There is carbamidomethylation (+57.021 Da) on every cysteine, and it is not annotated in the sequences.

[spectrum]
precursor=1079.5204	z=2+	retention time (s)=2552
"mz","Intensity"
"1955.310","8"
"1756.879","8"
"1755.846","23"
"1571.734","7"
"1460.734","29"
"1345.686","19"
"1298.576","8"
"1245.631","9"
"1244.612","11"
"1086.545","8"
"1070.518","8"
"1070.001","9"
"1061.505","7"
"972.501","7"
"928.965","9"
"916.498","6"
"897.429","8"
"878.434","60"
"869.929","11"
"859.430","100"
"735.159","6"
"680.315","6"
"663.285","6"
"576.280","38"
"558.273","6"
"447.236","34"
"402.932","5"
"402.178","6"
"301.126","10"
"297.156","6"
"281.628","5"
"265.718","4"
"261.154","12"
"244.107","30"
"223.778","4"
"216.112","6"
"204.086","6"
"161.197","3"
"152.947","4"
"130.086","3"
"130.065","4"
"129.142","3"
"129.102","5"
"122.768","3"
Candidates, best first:
- GWGTPAQNTGTNLPSVEWNK via the M+1 peak, 90%
Elemental formula: C95H141N27O31 | Matched intensity: 75% | Cleavages seen: 11 of 19 | Species: Homo sapiens | Neutral mass: 2157.026 Da (M+1 peak) | Order not shown by the fragments: G1-W2, P5-N8, G10-T11, P14-V16, N19-K20
Labelled peaks:
129.102 → y1-H2O
130.086 → y1-NH3
216.112 → a2
244.107 → b2
261.154 → y2
297.156 → PAQ internal
301.126 → b3
402.178 → b4
447.236 → y3
558.273 → y4-H2O
576.280 → y4
680.315 → b7-H2O
859.430 → y7
869.929 → y16-NH3++
878.434 → y16++
928.965 → y17++
972.501 → y8
1070.001 → precursor-H2O++
1070.518 → precursor-NH3++
1086.545 → y9
1244.612 → y11
1345.686 → y12
1755.846 → y16

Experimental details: Organism: Homo sapiens. The sample was digested using trypsin. Which fragmentation method? HCD.